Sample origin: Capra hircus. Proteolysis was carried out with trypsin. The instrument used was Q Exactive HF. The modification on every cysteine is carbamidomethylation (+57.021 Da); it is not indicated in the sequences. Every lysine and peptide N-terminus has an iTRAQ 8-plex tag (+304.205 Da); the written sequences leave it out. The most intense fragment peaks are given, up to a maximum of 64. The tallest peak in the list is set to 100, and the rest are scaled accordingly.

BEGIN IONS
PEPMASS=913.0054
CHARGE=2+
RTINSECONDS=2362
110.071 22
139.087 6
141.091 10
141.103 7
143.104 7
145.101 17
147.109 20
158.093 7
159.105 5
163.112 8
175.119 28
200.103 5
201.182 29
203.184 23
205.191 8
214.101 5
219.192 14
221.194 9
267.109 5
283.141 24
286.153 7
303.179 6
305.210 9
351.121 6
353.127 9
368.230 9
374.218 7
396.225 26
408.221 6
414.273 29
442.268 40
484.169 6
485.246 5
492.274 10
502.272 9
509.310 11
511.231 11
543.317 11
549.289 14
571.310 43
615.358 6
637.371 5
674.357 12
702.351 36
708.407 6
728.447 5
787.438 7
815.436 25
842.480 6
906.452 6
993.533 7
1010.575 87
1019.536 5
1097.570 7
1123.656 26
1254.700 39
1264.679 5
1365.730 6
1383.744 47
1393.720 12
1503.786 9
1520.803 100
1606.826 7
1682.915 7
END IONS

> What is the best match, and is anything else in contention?
HEMLPANLIQAQR
Confidence in the match: 0.99

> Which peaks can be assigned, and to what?
mz,ion
1010.575,y9
1383.744,y12
571.310,b2
442.268,b1
1254.700,y11
702.351,b3
414.273,a1
175.119,y1
396.225,internal LPAN
1123.656,y10
815.436,b4
283.141,internal PAN
110.071,immonium H
549.289,b7^2
674.357,a3
543.317,a2
509.310,internal PANLI
492.274,b6^2
305.210,whole tag
502.272,y4
993.533,y9-NH3
374.218,y3
787.438,a4
286.153,y2-NH3
1097.570,b7
158.093,y1-NH3
615.358,y5
1365.730,y12-H2O
842.480,y7
303.179,y2
637.371,internal PANLIQ
200.103,internal QA
728.447,y6
485.246,y4-NH3

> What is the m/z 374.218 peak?
m/z 374.218, ion y3, the last 3 residues (AQR), charge 1+.

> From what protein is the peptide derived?
6-phosphogluconate dehydrogenase, decarboxylating (A0A8C2R350), residues 507 to 519 (other genes whose proteins hold it: 1).

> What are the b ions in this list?
b1, b2, b3, b4, b6 and b7.

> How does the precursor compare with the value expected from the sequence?
The deviation from the calculated m/z of 913.0064 is -1.1 ppm.